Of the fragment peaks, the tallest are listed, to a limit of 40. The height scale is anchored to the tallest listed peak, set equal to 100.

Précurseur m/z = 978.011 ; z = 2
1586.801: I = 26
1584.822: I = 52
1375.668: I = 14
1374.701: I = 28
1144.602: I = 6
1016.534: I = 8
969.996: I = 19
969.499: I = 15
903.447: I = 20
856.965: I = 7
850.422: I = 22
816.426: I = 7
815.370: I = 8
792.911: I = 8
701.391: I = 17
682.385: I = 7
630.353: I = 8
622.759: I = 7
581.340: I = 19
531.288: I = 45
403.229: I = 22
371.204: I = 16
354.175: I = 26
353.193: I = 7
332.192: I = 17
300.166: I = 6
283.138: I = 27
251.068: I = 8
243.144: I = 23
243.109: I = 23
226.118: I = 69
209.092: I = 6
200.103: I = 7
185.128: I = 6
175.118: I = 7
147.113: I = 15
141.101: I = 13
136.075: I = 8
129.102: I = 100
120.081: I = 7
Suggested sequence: AGNKPITEQISDAVGAAGQK
Estimated confidence: 0.99
Other possibilities: none
Mods: none; Share of listed intensity explained: 70%; Residues whose order the peaks leave open: A1-N3, P5-I6, G15-A16, G18-Q19
Peak annotations:
1586.801: I = 26 = none
1584.822: I = 52 = y16+
1375.668: I = 14 = none
1374.701: I = 28 = y14+
1144.602: I = 6 = y12+
1016.534: I = 8 = y11+
969.996: I = 19 = parent-NH3++ iso1
969.499: I = 15 = parent-NH3++
903.447: I = 20 = y10+
856.965: I = 7 = y17++
850.422: I = 22 = none
816.426: I = 7 = y9+
815.370: I = 8 = none
792.911: I = 8 = y16++
701.391: I = 17 = y8+
682.385: I = 7 = b7+
630.353: I = 8 = y7+
622.759: I = 7 = none
581.340: I = 19 = b6+
531.288: I = 45 = y6+
403.229: I = 22 = y4+
371.204: I = 16 = b4+
354.175: I = 26 = b4-NH3+
353.193: I = 7 = b4-H2O+
332.192: I = 17 = y3+
300.166: I = 6 = int. GNK
283.138: I = 27 = none
251.068: I = 8 = none
243.144: I = 23 = int. NK
243.109: I = 23 = b3+
226.118: I = 69 = none
209.092: I = 6 = none
200.103: I = 7 = int. GAA
185.128: I = 6 = none
175.118: I = 7 = none
147.113: I = 15 = y1+
141.101: I = 13 = none
136.075: I = 8 = none
129.102: I = 100 = y1-H2O+
120.081: I = 7 = none

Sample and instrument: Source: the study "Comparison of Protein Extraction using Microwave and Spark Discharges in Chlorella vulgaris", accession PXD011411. Source species: Chlorella vulgaris. Conditions of this sample: material: whole cells; treatment: spark discharge; extract: pellet; time: directly processed. The peptides come from proteins digested with trypsin. Instrument and fragmentation method: Q Exactive, HCD.